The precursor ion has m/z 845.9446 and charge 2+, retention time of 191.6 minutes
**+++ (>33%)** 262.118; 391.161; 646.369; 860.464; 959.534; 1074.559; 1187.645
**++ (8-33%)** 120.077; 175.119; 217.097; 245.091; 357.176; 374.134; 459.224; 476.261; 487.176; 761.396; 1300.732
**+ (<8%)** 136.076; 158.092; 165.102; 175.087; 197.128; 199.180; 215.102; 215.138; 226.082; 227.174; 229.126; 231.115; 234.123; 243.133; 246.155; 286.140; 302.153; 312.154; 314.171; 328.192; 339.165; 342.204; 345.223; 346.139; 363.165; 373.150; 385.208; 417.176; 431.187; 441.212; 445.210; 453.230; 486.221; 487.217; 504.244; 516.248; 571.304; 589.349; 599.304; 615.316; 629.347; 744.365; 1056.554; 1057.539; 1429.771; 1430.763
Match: FNEILDVVDGIMVAR [99%]
Modified residues: none
Chemical formula: C75H123N19O23S
Monoisotopic mass: 1689.8760 Da
Mass error: -0.8 ppm
Share of listed intensity explained: 85%
Backbone bonds with an ion: 13 of 14
From protein: Pyruvate kinase (A0A3Q0KH21)
Species: Schistosoma mansoni
Neutral mass: 1689.875 Da
Stretches of unproven order: F1-N2
Assignments: 158.092 -> y1-NH3 | 175.119 -> y1 | 199.180 -> internal-IL-CO | 215.102 -> internal-DV | 215.138 -> internal-EI-CO | 227.174 -> internal-IL | 229.126 -> y2-NH3 | 231.115 -> internal-MV | 234.123 -> a2 | 243.133 -> internal-EI | 245.091 -> b2-NH3 | 246.155 -> y2 | 262.118 -> b2 | 286.140 -> internal-DGI | 302.153 -> internal-GIM | 314.171 -> internal-DVV | 339.165 -> internal-NEI-H2O | 342.204 -> internal-ILD | 345.223 -> y3 | 357.176 -> internal-NEI | 363.165 -> a3 | 373.150 -> b3-H2O | 374.134 -> b3-NH3 | 385.208 -> internal-VDGI | 391.161 -> b3 | 417.176 -> internal-DGIM | 476.261 -> y4 | 487.217 -> b4-NH3 | 504.244 -> b4 | 589.349 -> y5 | 629.347 -> y6-NH3 | 646.369 -> y6 | 744.365 -> y7-NH3 | 761.396 -> y7 | 860.464 -> y8 | 959.534 -> y9 | 1056.554 -> y10-H2O | 1057.539 -> y10-NH3 | 1074.559 -> y10 | 1187.645 -> y11 | 1300.732 -> y12 | 1429.771 -> y13 | 1430.763 -> y13 isotope

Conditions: Organism(s): Schistosoma mansoni. The proteins were cleaved with trypsin.